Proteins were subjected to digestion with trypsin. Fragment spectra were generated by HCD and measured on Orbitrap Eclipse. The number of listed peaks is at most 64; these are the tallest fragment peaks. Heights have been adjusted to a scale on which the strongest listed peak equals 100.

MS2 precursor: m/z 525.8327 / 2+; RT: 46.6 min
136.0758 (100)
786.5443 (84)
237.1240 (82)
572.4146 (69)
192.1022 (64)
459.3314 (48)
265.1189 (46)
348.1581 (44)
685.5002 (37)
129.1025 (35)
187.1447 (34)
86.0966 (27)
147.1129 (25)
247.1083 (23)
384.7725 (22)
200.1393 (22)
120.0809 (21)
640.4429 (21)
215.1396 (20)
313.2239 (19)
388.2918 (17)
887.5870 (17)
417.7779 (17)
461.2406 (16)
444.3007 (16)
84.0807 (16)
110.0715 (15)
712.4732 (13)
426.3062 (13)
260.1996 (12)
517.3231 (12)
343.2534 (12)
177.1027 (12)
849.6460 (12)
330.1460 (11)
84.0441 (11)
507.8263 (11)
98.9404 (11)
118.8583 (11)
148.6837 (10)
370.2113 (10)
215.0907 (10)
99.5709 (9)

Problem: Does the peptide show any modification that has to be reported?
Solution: No.

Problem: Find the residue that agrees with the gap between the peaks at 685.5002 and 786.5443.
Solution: Between the peaks lies a gap of 101.0441, matching threonine (T), for which the residue mass is 101.0477.

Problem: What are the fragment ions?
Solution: Imm-K-NH3 (84.0807), Imm-L/I (86.0966), y1-H2O (129.1025), Imm-Y (136.0758), y1 (147.1129), int TL-CO (187.1447), int AK (200.1393), int TL (215.1396), a2 (237.1240), b2-H2O (247.1083), y2 (260.1996), b2 (265.1189), int IAK (313.2239), y6^2 (343.2534), b3-H2O (348.1581), y7-H2O^2 (384.7725), y3 (388.2918), int LIAK (426.3062), y8^2 (444.3007), y4 (459.3314), b4-H2O (461.2406), parent-NH3^2 (517.3231), y5 (572.4146), y6 (685.5002), y7 (786.5443), y8 (887.5870)

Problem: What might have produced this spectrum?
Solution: YTTLIAKLK
Estimated probability: 0.99